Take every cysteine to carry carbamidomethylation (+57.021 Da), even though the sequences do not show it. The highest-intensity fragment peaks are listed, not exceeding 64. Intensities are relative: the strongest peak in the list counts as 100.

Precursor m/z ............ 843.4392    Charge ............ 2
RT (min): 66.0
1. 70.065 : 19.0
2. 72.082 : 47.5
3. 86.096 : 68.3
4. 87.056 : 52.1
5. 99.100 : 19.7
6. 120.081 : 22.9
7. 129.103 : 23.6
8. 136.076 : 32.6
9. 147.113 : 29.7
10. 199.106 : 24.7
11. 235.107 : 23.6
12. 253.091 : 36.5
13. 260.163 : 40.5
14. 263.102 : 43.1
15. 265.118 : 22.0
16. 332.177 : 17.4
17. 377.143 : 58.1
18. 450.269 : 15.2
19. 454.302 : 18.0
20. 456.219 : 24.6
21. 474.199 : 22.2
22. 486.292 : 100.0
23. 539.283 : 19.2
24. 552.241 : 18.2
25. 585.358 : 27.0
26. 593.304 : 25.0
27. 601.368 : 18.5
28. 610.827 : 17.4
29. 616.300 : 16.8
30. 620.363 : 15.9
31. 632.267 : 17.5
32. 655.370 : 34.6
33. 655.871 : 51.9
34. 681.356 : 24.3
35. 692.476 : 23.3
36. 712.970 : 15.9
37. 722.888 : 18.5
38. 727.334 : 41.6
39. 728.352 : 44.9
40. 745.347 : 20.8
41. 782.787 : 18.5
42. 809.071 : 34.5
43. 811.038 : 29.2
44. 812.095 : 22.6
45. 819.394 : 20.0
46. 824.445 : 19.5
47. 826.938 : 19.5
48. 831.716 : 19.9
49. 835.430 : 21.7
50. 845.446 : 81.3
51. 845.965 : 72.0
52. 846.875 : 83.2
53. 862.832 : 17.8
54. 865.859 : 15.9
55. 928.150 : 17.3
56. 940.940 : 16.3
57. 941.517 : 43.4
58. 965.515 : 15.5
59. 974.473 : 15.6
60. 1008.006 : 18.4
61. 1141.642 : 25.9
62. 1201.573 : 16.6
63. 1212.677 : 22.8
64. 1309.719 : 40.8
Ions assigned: {"y(1) +K": 147.113, "y(4) +PEL": 486.292, "y(5) +V": 585.358, "y(8) +VEQ": 941.517, "y(10) +SL": 1141.642, "y(11) +A": 1212.677, "y(12) +P": 1309.719, "y(12)++": 655.370, "b(2) +DF": 263.102, "b(3) +N": 377.143, "b(4) +P": 474.199, "b(6) +AS": 632.267, "b(7) +L": 745.347, "y(1)-H2O": 129.103, "y(7)-H2O": 824.445, "b(7)-H2O": 727.334, "a(2)": 235.107, "immonium P": 70.065, "immonium V": 72.082, "immonium L/I": 86.096, "immonium N": 87.056, "immonium F": 120.081, "y(12)++ isotope": 655.871}
Hits: {"DFNPASLVEQVPELK": 0.99}
Modifications: none; Calculated monoisotopic mass: 1684.8672 Da; Share of listed intensity explained: 45%

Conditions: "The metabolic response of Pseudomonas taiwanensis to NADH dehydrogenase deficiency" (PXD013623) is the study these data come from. Taxonomy: Pseudomonas taiwanensis. Sample details: strain: VLB120; material: cells. Proteins were digested with trypsin. Source instrument: 6550 iFunnel Q-TOF LC/MS.